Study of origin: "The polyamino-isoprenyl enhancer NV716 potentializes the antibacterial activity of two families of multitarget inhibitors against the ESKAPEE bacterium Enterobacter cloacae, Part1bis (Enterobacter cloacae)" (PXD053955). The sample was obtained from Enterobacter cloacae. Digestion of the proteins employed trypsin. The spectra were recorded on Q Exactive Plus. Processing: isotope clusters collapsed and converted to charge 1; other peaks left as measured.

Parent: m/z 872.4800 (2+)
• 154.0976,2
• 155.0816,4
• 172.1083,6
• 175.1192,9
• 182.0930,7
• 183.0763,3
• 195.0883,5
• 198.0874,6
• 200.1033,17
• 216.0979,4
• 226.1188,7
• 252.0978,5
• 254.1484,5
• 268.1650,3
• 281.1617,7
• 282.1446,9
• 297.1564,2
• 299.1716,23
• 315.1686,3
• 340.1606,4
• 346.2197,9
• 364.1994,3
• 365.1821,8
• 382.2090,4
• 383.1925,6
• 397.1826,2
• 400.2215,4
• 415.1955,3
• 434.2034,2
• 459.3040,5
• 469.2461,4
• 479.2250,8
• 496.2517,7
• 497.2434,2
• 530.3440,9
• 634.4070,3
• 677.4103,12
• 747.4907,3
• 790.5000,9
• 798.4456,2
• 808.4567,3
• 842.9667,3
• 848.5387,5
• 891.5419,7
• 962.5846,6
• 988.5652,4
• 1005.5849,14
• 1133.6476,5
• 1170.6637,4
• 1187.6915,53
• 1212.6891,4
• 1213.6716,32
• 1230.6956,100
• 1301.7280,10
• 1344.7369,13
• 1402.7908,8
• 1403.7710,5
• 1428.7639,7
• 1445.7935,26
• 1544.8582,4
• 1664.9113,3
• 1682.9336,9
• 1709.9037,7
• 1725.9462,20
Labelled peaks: 1230.6956 is y10, 1213.6716 is y10-NH3, 1445.7935 is y12, 299.1716 is b3, 200.1033 is b2, 1005.5849 is y8, 1344.7369 is y11, 677.4103 is y5, 175.1192 is y1, 346.2197 is y2, 530.3440 is y4, 282.1446 is b3-NH3, 790.5000 is y6, 891.5419 is y7, 226.1188 is int. PQ, 1428.7639 is y12-NH3, 496.2517 is b5-H2O, 281.1617 is b3-H2O, 182.0930 is b2-H2O, 198.0874 is int. TN-H2O, 172.1083 is a2, 383.1925 is b4-NH3, 459.3040 is y3, 1133.6476 is y9, 216.0979 is int. TN, 1544.8582 is y13, 382.2090 is b4-H2O, 400.2215 is b4, 1212.6891 is y10-H2O, 340.1606 is int. NPQ, 988.5652 is y8-NH3, 808.4567 is y14^2, 183.0763 is b2-NH3, 315.1686 is int. VTN, 297.1564 is int. VTN-H2O
Hits:
- QAVTNPQNTLFAIK[+43.0058]R (confidence 90%)
Molecular formula: C76H126N24O23; Theoretical neutral mass: 1742.9428 Da; Precursor mass error: +1.5 ppm; Intensity explained: 66%; Cleavages seen: 14 of 14; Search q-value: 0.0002; Neutral mass: 1742.945 Da; Residues whose order the peaks leave open: none